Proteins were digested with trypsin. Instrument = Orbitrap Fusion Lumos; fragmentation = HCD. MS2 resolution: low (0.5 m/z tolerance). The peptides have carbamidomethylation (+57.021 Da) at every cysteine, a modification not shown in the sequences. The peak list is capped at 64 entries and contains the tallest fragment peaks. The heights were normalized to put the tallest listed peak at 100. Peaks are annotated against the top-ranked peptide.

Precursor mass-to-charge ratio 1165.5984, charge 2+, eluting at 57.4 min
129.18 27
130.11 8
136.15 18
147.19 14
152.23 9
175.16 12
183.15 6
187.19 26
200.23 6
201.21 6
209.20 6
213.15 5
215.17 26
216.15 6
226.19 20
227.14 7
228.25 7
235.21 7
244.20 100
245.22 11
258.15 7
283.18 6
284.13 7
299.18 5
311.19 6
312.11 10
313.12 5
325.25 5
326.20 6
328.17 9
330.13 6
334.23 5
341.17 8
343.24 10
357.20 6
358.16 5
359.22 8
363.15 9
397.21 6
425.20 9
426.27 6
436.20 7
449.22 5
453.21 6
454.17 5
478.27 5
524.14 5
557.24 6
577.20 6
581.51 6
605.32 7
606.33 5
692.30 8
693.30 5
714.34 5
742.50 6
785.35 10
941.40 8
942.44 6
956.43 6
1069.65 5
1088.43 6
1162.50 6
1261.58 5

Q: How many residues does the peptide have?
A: It has 20 residues.

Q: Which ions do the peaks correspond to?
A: {"y1 +K": 147.19, "y2 +P": 244.20, "y3 +D": 359.22, "y5 +FV": 605.32, "y6 +S": 692.30, "y8 +TY": 956.43, "y9 +I": 1069.65, "b2 +TL": 215.17, "b3 +L": 328.17, "b5 +ND": 557.24, "b7 +KG": 742.50, "b10 +YQE": 1162.50, "b11 +V": 1261.58, "y1-H2O": 129.18, "y2-H2O": 226.19, "y3-H2O": 341.17, "b4-NH3": 425.20, "a2": 187.19, "a7": 714.34, "immonium Y": 136.15}

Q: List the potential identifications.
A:
* TLLNDKGYQEVITYSFVDPK	0.99